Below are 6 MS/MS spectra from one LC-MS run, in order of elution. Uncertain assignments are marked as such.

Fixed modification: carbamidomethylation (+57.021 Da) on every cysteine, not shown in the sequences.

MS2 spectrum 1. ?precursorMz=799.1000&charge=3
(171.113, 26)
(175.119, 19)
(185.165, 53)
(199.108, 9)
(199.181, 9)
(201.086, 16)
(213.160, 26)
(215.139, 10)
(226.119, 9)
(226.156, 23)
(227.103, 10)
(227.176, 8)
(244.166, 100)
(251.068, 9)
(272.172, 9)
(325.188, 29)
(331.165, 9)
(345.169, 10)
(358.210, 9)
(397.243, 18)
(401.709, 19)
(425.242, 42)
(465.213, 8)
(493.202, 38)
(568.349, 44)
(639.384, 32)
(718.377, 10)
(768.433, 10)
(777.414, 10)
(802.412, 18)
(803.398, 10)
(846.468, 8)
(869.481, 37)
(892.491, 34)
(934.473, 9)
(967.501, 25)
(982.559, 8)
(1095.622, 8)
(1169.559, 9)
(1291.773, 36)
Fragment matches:
y2 244.17
y3 358.21
y5 568.35
y6 639.38
y7 768.43
y8 869.48
y9 982.56
y12 1291.77
y16^2 892.49
b8 967.50
y2-H2O 226.16
int. VA 171.11
int. VL-CO 185.17
int. PE-CO 199.11
int. LL-CO 199.18
int. EA 201.09
int. VL 213.16
int. LT 215.14
int. PE 227.10
int. LL 227.18
int. PLN 325.19
Putative IDs:
#1 (carb)-ELRVAPEEHPVLLTEAPLNPK (0.90)
PTMs: carbamylation on the N-terminus
Precursor neutral mass: 2394.278 Da

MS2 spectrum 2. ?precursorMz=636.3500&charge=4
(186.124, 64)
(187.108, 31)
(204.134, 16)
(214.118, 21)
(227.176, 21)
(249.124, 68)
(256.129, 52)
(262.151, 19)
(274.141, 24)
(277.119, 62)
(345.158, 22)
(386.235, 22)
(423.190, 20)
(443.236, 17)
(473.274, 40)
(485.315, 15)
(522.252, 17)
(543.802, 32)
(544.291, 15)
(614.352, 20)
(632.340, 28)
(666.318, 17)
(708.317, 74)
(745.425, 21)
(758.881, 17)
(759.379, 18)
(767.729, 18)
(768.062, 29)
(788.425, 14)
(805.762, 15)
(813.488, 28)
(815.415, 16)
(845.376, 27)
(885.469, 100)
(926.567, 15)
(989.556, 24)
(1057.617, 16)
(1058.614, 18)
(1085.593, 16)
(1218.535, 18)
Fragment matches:
y2 204.13
y6 522.25
y8 708.32
y9 845.38
y9^2 423.19
y12 1218.54
y13^2 666.32
y15^2 758.88
y16^2 815.42
y2-H2O 186.12
y2-NH3 187.11
y3-NH3 274.14
y15^2 M+1 759.38
Putative IDs:
#1 (ac)-LKKPKFELGKLMELHGEGSSSGK (0.90)
PTMs: acetylation on the N-terminus
Precursor neutral mass: 2541.371 Da

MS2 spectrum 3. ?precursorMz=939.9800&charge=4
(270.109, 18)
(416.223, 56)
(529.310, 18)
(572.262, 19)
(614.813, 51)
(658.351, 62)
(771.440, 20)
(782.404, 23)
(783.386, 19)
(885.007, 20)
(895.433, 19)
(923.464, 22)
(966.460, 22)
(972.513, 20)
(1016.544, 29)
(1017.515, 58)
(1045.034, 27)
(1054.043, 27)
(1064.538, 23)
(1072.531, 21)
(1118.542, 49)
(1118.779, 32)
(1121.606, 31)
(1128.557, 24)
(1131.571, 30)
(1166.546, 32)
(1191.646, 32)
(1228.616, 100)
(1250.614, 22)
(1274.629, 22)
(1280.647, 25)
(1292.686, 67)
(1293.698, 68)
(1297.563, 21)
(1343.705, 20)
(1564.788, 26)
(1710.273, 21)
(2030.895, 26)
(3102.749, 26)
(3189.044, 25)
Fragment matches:
y4 416.22
y5 529.31
y6 658.35
y7 771.44
y10 1016.54
y11 1131.57
y12 1228.62
y12^2 614.81
b18^2 1045.03
int. PDG 270.11
Putative IDs:
#1 YLSINPQKDETLETEKAQYYLPDGSTIEIGPSR via the M+1 peak (0.90)
PTMs: none
Precursor neutral mass: 3755.891 Da (M+1 peak)

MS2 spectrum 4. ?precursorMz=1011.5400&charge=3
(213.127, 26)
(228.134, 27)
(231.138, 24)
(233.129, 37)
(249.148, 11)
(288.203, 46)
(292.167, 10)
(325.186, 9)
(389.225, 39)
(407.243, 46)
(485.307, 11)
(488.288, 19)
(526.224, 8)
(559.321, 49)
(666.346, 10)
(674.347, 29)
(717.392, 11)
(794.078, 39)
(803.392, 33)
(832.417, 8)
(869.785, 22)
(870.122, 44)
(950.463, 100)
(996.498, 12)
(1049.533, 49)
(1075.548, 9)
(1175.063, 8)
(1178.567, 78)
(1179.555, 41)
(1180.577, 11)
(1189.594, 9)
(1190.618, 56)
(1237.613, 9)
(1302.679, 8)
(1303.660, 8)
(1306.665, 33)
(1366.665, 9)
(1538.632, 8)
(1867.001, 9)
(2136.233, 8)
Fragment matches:
y2 288.20
y4 488.29
y5 559.32
y6 674.35
y7 803.39
y8 950.46
y9 1049.53
y10 1178.57
y11 1306.67
y14^2 832.42
y17^2 996.50
y20^2 1190.62
int. NL 228.13
int. YK 292.17
int. NLP 325.19
int. PYKVTQ 717.39
Putative IDs:
#1 LLAKNLPYKVTQDELKEVFEDAAEIR (0.90)
PTMs: none
Precursor neutral mass: 3031.598 Da

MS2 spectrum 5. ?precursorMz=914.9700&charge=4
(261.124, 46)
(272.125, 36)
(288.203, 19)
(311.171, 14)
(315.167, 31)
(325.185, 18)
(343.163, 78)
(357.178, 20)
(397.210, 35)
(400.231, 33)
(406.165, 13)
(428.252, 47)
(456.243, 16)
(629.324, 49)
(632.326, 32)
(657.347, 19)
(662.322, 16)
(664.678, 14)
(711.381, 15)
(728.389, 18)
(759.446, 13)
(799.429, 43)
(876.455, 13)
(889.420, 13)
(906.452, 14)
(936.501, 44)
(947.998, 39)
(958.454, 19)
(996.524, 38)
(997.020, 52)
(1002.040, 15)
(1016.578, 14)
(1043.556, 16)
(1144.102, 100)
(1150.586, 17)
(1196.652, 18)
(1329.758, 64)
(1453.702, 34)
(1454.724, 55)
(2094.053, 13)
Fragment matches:
y5 629.32
y5^2 315.17
y6 728.39
y7 799.43
y8 936.50
y10 1196.65
y16^2 948.00
y16^3 632.33
y17^2 996.52
y17^3 664.68
y6-NH3 711.38
int. ELN 357.18
int. VELN 456.24
y17^2 M+1 997.02
Putative IDs:
#1 VVELNFGQKEEPFFPPPEEFVFIHAVPVEER via the M+1 peak (0.60)
Precursor neutral mass: 3655.851 Da (M+1 peak)

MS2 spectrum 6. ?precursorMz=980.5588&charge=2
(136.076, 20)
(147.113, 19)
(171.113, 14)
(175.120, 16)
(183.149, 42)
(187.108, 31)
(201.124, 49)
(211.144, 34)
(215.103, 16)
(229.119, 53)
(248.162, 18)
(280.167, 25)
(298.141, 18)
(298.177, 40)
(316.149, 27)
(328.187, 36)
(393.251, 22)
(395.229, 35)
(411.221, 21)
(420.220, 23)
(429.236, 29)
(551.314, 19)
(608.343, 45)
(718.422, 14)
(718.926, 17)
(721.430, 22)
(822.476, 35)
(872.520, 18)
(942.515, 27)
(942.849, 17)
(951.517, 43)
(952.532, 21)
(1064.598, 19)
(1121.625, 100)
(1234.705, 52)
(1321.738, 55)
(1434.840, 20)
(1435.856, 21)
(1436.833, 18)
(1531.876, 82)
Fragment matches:
y1 147.11
y2 248.16
y3 395.23
y5 551.31
y6 608.34
y7 721.43
y8 822.48
y9 951.52
y10 1064.60
y11 1121.63
y12 1234.71
y13 1321.74
y15 1531.88
b2 229.12
b3 328.19
b4 429.24
b4-H2O 411.22
a2 201.12
int. LG 171.11
int. PL-CO 183.15
int. DV-CO 187.11
int. PL 211.14
int. DV 215.10
int. VTP-H2O 280.17
int. DVT-H2O 298.14
int. VTP 298.18
int. DVT 316.15
Putative IDs:
#1 LDVTPLSLGIETLGGVFTK (0.99)
PTMs: none
Precursor neutral mass: 1959.103 Da

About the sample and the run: Sampled organism(s): Homo sapiens. Recorded for this sample: material: colon mucosa biopsy (sigmoid); clinical group: ulcerative colitis (non-inflamed tissue); method: nanoLC C18, Q Exactive Plus, positive DDA, label-free. Which fragmentation method? HCD.